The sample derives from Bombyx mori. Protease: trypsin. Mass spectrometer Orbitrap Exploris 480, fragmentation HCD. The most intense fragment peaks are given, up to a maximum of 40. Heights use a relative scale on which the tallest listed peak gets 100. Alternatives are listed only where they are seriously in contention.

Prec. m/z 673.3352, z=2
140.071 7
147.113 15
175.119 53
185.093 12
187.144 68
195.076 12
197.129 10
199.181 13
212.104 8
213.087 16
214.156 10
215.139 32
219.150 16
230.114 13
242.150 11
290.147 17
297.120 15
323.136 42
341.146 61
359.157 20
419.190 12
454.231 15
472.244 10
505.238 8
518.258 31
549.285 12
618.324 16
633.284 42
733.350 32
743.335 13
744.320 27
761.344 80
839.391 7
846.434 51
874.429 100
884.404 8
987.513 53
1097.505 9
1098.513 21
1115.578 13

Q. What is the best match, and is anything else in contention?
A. {"ETQLLQDVEDR": 0.99}

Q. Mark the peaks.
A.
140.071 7 ?
147.113 15 ?
175.119 53 y1
185.093 12 ?
187.144 68 ?
195.076 12 ?
197.129 10 ?
199.181 13 ?
212.104 8 int TQ-H2O
213.087 16 b2-H2O
214.156 10 int QL-CO
215.139 32 ?
219.150 16 ?
230.114 13 int TQ
242.150 11 int QL
290.147 17 y2
297.120 15 ?
323.136 42 ?
341.146 61 b3-H2O
359.157 20 b3
419.190 12 y3
454.231 15 b4-H2O
472.244 10 b4
505.238 8 ?
518.258 31 y4
549.285 12 y9-H2O++
618.324 16 ?
633.284 42 y5
733.350 32 ?
743.335 13 y6-H2O
744.320 27 y6-NH3
761.344 80 y6
839.391 7 ?
846.434 51 ?
874.429 100 y7
884.404 8 ?
987.513 53 y8
1097.505 9 ?
1098.513 21 ?
1115.578 13 y9

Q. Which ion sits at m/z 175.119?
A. That's y1 at m/z 175.119, in other words the last residue (R), charge 1+.